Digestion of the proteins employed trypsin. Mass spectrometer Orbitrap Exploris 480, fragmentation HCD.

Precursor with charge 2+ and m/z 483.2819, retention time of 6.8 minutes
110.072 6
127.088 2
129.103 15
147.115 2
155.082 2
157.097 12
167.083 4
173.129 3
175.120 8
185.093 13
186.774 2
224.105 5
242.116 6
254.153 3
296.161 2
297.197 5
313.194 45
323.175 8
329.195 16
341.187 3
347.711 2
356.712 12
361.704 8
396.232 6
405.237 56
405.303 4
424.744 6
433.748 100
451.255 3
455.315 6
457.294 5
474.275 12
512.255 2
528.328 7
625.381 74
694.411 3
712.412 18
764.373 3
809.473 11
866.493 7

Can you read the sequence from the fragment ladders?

For the precursor at m/z 483.2819 in charge state 2+, the neutral mass is 964.549 Da.

y fragments, read from the C-terminus, starting with one water and one proton (19.018):
y1 175.120: +156.102 = R
y3 329.195: +154.075 = maybe G + P; order not shown
y4 457.294: +128.099 = K
y5 528.328: +71.034 = A
y6 625.381: +97.053 = P
y7 712.412: +87.031 = S
y8 809.473: +97.061 = P
y9 866.493: +57.020 = G
The whole peptide (MH+) lies 99.06 above the last y ion, matching V

Starting from a proton (1.007), the b series reads from the N-terminus:
b ion 157.097: +156.090 = maybe R, or G + V; order not shown
b ion 254.153: +97.056 = P
b ion 341.187: +87.034 = S

From these steps alone: VGPSPAK[gap 154.075]R.

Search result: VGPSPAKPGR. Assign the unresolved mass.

The gap of 154.075 is PG, calculated 154.074.
The whole peptide comes to 964.545 Da, against 964.549 measured.

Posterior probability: 0.99
Peak assignments: internal GP-CO at 127.088; a2 at 129.103; internal GP at 155.082; b2 at 157.097; internal PS-H2O at 167.083; y1 at 175.120; internal PS at 185.093; internal GPS-H2O at 224.105; internal GPS at 242.116; b3 at 254.153; internal PAK at 297.197; y6^2 at 313.194; b4-H2O at 323.175; y3 at 329.195; b4 at 341.187; y7-H2O^2 at 347.711; y7^2 at 356.712; b9^2 at 396.232; y8^2 at 405.237; y9-H2O^2 at 424.744; y9^2 at 433.748; y4 at 457.294; precursor-H2O^2 at 474.275; y5 at 528.328; y6 at 625.381; y7-H2O at 694.411; y7 at 712.412; y8 at 809.473; y9 at 866.493